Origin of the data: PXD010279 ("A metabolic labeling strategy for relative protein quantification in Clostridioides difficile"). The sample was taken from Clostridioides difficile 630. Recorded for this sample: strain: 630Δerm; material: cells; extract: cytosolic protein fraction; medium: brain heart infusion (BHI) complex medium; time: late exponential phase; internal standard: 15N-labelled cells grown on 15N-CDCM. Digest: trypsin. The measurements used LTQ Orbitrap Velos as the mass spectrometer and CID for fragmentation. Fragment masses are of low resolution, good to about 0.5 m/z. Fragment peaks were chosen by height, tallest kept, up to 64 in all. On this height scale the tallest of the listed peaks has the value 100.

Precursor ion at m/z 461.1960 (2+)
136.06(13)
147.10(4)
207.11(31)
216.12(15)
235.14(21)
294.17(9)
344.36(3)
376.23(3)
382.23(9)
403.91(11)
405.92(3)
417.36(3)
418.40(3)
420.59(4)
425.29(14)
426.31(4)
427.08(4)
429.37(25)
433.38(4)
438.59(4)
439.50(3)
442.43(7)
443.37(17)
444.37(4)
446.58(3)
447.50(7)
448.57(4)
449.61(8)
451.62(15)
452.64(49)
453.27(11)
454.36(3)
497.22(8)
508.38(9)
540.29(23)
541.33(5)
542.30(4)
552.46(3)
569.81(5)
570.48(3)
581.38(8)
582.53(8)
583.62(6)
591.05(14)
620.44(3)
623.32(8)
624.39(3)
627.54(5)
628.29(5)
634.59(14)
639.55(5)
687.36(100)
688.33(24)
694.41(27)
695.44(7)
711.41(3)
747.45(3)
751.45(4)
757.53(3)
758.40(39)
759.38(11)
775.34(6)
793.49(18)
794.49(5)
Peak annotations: y1 +K at 147.10 | y2 +F at 294.17 | y3 +M at 425.29 | y4 +D at 540.29 | y5 +M[Oxidation] at 687.36 | y6 +A at 758.40 | b2 +YA at 235.14 | b3 +M[Oxidation] at 382.23 | b4 +D at 497.22 | b5 +M at 628.29 | b6 +F at 775.34 | a2 at 207.11 | parent-H2O^2 at 452.64 | y3 iso1 at 426.31 | y4 iso1 at 541.33 | y5 iso1 at 688.33 | y6 iso1 at 759.38
Top candidate: YAM[Oxidation]DMFK
Certainty: firm, 99%
Alternatives: nothing close
PTMs: oxidation on M3
Formula: C41H60N8O12S2
Monoisotopic mass: 920.3772 Da
Precursor error: +0.3 ppm
Explained intensity: 51%
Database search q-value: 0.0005
From protein: inorganic diphosphatase (ppaC, Q18D73)
Residues: 407-413
Protein's organism: Clostridioides difficile
Measured neutral mass: 920.377 Da
Stretches of unproven order: none